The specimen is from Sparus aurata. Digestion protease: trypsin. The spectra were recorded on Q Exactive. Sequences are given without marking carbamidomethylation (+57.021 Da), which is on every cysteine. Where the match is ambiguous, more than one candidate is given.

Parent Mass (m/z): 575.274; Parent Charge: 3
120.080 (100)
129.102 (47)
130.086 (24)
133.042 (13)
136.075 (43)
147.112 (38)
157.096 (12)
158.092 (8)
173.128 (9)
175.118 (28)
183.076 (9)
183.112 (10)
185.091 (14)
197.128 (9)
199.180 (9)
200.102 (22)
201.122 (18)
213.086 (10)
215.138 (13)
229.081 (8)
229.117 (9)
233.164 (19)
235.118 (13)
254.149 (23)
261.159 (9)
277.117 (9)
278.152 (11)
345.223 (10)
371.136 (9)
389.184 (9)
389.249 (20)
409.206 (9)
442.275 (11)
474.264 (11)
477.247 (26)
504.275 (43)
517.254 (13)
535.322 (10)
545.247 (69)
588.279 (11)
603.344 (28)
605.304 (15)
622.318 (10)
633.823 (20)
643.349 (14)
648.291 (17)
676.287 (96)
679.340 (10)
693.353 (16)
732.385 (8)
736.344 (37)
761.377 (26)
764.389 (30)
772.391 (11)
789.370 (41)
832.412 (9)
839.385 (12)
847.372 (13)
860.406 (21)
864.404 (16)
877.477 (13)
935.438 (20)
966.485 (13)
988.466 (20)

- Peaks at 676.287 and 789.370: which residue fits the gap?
  With a residue mass of 113.084, leucine or isoleucine (L/I) matches the gap of 113.083.

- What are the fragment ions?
    147.11 y1
  278.15 y2
  477.25 y4
  605.30 y5
  736.34 y6
  864.40 y7
  935.44 y8
  545.25 b4
  676.29 b5
  789.37 b6
  860.41 b7
  988.47 b8
  129.10 y1-H2O
  130.09 y1-NH3
  389.18 y3-NH3
  588.28 y5-NH3
  847.37 y7-NH3
  517.25 a4
  648.29 a5
  761.38 a6
  832.41 a7

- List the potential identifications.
  RMQEMIAQMQAQMK (confidence 99%)

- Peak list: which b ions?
  b4, b5, b6, b7 and b8.